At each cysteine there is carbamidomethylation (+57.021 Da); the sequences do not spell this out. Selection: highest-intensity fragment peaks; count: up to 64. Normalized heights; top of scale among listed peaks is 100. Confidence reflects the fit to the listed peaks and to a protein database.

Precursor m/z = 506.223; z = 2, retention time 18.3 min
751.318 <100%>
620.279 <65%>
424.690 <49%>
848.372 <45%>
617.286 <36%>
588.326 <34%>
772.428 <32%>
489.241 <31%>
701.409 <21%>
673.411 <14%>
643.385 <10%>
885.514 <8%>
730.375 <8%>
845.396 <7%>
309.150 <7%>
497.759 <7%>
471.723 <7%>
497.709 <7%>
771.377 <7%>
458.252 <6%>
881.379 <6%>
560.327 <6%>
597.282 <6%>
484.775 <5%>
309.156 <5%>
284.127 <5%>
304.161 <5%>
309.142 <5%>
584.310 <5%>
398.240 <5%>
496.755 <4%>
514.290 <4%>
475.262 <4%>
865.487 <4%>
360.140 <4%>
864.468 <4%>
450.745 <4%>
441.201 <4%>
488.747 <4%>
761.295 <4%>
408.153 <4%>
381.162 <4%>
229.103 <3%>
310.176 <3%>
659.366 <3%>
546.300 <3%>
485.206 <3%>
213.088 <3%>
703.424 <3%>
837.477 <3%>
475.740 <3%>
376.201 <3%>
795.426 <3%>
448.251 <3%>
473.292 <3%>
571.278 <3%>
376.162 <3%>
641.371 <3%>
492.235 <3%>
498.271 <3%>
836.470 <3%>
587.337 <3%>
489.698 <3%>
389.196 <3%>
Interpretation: YPMMNAER
Estimated probability: 0.99
Chemical formula: C42H66N12O13S2
Explained intensity: 46%
Bond coverage: 5 of 7
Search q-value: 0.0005
Order not fixed by the main ion series: N5-A6, E7-R8
Matched peaks:
  304.161 y2
  360.140 PMM internal
  376.162 y6++
  424.690 y7++
  489.241 y4
  497.709 p-NH3++
  620.279 y5
  751.318 y6
  848.372 y7

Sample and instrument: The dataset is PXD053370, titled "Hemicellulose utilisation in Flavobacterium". This one is from Flavobacterium sp. F52. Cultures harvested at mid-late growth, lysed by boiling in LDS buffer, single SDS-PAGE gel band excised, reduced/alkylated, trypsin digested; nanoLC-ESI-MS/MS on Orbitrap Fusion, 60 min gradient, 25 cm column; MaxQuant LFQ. Proteolysis was carried out with trypsin. Instrument used: Orbitrap Fusion.